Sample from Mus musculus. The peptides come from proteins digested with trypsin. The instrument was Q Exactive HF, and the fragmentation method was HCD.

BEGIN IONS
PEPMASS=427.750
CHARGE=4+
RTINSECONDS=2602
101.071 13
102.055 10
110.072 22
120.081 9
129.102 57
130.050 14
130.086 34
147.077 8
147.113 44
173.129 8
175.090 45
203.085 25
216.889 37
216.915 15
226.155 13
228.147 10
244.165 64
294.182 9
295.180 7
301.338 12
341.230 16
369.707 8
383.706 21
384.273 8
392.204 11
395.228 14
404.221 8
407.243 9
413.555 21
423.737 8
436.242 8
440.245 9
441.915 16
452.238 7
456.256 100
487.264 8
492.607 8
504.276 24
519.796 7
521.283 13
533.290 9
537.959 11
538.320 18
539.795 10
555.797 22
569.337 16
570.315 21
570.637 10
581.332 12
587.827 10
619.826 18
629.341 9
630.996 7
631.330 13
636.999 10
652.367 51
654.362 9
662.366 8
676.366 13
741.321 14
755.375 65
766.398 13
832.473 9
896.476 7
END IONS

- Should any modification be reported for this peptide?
  Yes, the peptide carries oxidation on M7.

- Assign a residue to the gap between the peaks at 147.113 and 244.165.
  Observed difference: 97.052. Matching residue: proline (P). Residue mass: 97.053.

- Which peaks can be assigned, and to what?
  101.071 immonium Q
110.072 immonium H
129.102 y1-H2O
130.086 y1-NH3
147.113 y1
226.155 y2-H2O
228.147 b2
244.165 y2
341.230 b3
413.555 b10 3+
456.256 b4
487.264 b8 2+
519.796 y8 2+
521.283 b13 3+
538.320 y9-CH4SO 2+
555.797 b9 2+
569.337 b5
570.315 y9 2+
619.826 b10 2+
652.367 b6-H2O
676.366 b11 2+

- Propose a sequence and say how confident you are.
  RALDLTM(+15.99)RHQILPK (0.90)

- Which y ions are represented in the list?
  y1, y2, y8 and y9.

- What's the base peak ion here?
  Peak at m/z 456.256, assigned b4: the first 4 residues (RALD), charge 1+.

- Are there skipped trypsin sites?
  2 left uncut: after R1 and R8.